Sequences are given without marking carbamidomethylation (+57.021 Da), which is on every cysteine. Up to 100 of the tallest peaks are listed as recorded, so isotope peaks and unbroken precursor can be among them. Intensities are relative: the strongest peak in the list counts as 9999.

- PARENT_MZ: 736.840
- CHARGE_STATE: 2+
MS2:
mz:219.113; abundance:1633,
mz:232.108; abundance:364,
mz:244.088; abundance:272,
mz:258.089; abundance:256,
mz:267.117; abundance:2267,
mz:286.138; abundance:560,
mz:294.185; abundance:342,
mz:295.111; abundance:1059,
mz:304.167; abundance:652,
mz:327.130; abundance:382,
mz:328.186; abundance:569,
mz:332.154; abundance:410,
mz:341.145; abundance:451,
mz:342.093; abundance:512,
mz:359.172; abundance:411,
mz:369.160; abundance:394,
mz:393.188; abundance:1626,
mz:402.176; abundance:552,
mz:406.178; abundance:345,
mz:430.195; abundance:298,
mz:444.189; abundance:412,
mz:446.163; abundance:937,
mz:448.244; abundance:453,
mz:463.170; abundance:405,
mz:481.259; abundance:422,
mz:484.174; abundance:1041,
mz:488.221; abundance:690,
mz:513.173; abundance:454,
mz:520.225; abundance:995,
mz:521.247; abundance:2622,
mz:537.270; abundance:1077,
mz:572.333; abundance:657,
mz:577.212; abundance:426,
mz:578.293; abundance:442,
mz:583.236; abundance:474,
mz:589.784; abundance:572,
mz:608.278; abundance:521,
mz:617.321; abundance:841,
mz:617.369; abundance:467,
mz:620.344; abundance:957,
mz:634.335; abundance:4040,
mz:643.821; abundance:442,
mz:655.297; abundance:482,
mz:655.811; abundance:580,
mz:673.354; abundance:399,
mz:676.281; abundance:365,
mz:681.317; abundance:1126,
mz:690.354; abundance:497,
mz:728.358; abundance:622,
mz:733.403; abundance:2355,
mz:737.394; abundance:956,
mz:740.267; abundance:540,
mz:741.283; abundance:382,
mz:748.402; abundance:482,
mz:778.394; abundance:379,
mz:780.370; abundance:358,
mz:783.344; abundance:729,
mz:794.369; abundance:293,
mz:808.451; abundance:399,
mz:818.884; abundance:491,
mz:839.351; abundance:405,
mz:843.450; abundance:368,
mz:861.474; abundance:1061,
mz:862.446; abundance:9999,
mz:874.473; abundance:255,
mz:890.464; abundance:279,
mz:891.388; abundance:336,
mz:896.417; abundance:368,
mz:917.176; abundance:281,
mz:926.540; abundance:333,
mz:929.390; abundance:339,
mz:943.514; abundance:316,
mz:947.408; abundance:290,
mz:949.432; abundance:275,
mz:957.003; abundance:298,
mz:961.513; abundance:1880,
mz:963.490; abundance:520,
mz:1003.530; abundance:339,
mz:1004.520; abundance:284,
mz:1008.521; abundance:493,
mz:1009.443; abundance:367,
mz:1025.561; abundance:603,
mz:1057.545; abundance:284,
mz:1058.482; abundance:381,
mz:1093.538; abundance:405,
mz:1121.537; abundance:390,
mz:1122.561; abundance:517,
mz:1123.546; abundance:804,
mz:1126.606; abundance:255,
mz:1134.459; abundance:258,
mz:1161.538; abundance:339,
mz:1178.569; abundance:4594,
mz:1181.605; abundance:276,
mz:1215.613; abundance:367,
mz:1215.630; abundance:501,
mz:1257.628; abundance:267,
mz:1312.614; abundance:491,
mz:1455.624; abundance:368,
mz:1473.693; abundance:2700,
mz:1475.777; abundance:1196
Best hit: YMGCVEVLQSMR (almost certain, 99%)
Modifications: only the fixed ones
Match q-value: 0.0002
Precursor neutral mass: 1471.665 Da
Fragment assignments: y3 = 393.188; y4 = 521.247; y5 = 634.335; y6 = 733.403; y7 = 862.446; y8 = 961.513; y8 2+ = 481.259; y9 = 1121.537; y10 = 1178.569; y10 2+ = 589.784; y11 2+ = 655.297; b2 = 295.111; b6 = 740.267; b7 = 839.351; y8-H2O = 943.514; y10-NH3 = 1161.538; a2 = 267.117; internal-VEV = 328.186

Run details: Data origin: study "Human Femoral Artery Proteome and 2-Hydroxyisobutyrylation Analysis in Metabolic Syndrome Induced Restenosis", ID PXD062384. Sample species: Homo sapiens. The proteins had been digested by trypsin. MS used: timsTOF Pro. Peaks come from MaxQuant's processed lists, in which most multiply charged fragments are given as 1+.